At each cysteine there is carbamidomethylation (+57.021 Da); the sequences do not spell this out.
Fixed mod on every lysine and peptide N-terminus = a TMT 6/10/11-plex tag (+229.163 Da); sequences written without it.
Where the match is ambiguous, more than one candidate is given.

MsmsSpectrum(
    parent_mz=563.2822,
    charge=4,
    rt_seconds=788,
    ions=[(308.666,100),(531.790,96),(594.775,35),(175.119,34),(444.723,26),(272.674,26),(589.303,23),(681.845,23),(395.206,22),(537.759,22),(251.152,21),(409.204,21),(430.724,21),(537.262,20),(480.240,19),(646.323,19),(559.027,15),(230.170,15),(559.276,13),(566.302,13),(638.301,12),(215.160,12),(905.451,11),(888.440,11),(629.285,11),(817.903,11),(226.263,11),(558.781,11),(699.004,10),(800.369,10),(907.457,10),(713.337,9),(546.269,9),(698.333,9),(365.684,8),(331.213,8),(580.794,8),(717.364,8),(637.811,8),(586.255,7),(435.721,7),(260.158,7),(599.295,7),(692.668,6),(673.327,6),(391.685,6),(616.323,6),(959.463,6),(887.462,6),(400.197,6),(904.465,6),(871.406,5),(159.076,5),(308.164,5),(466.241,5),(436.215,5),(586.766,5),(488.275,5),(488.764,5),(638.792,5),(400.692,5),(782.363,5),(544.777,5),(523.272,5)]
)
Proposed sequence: RDDNSAANN(+0.98)SANEKER
Confidence: firm, 98%
Mods: deamidation on N9 | Chemical formula: C83[13C]8H150N28[15N]2O36 | Error: -1.8 ppm | Bonds covered: 11 of 15 | Source protein: Eukaryotic translation initiation factor 4 gamma 2 (EIF4G2, P78344) | Residues: 58-73
Peak identities: 159.076: internal SA | 175.119: y1 | 230.170: tag ion | 251.152: b2^2 | 308.666: b3^2 | 331.213: y3^2 | 365.684: b4^2 | 400.197: b5-18^2 | 400.692: b5-17^2 | 409.204: b5^2 | 435.721: b6-18^2 | 436.215: b6-17^2 | 444.723: b6^2 | 480.240: b7^2 | 488.275: y6^2 | 523.272: y7-17^2 | 531.790: y7^2 | 537.262: b8^2 | 558.781: precursor-18^4 | 559.027: precursor-17^4 | 559.276: precursor-17^4 iso1 | 580.794: y8-17^2 | 586.255: b9-17^2 | 589.303: y8^2 | 594.775: b9^2 | 599.295: b3-17 | 616.323: b3 | 629.285: b10-18^2 | 637.811: y9-17^2 | 646.323: y9^2 | 673.327: y10-17^2 | 681.845: y10^2 | 692.668: b15^3 | 713.337: b4-17 | 717.364: y11^2 | 800.369: b5-17 | 817.903: y13^2 | 871.406: b6-17 | 888.440: b6 | 959.463: b7

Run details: The material is from Homo sapiens. Sample details: strain: SaOS-2; material: osteosarcoma cells; tmt mix: MST4 overexpression and empty vector control, three replicates each. Peptides were generated by digestion with trypsin. Instrument: Orbitrap Fusion, HCD.